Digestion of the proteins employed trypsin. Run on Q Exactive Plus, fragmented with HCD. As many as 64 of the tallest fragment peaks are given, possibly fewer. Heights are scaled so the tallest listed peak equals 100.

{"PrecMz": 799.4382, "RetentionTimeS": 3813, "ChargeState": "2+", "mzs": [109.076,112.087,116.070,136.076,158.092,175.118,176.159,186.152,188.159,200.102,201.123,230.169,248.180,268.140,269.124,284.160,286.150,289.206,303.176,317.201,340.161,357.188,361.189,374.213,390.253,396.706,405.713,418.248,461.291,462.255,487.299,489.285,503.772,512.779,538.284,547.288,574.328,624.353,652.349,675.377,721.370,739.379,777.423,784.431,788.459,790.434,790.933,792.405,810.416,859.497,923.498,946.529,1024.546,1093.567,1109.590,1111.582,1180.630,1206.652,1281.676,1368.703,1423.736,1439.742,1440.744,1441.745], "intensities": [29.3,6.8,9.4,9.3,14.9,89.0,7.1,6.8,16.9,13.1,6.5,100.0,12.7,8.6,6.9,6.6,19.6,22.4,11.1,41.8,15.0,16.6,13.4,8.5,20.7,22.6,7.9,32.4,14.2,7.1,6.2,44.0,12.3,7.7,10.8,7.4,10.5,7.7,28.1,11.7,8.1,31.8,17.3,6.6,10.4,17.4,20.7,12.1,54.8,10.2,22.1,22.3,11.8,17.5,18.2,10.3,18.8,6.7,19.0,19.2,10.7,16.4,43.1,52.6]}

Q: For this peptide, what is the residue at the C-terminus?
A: R, arginine.

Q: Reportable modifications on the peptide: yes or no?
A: Yes. Reportable: a TMT 6/10/11-plex tag on the N-terminus.

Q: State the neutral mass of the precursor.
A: A neutral mass of 1596.862 Da follows from (m/z − 1.00728) × 2.

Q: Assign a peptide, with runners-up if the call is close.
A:
* [+229.1629]-STAYSALTSIAQR, probability 0.99

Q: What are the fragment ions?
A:
m/z 230.169: tag ion
m/z 175.118: y1+
m/z 810.416: b6+
m/z 489.285: b3+
m/z 317.201: b1+
m/z 418.248: b2+
m/z 739.379: b5+
m/z 652.349: b4+
m/z 289.206: a1+
m/z 946.529: y9+
m/z 923.498: b7+
m/z 790.933: parent-H2O++ isotope
m/z 390.253: a2+
m/z 286.150: y2-NH3+
m/z 1281.676: y12+
m/z 1180.630: y11+
m/z 1109.590: y10+
m/z 1093.567: b9-H2O+
m/z 790.434: parent-H2O++
m/z 357.188: y3-NH3+
m/z 158.092: y1-NH3+
m/z 461.291: a3+
m/z 200.102: int. AQ
m/z 792.405: b6-H2O+
m/z 1024.546: b8+
m/z 675.377: y6+
m/z 303.176: y2+
m/z 574.328: y5+
m/z 788.459: y7+
m/z 1111.582: b9+
m/z 859.497: y8+
m/z 136.076: imm(Y)
m/z 374.213: y3+
m/z 721.370: b5-H2O+
m/z 624.353: a4+
m/z 112.087: imm(R-NH3)
m/z 1206.652: b10-H2O+
m/z 201.123: int. SI
m/z 487.299: y4+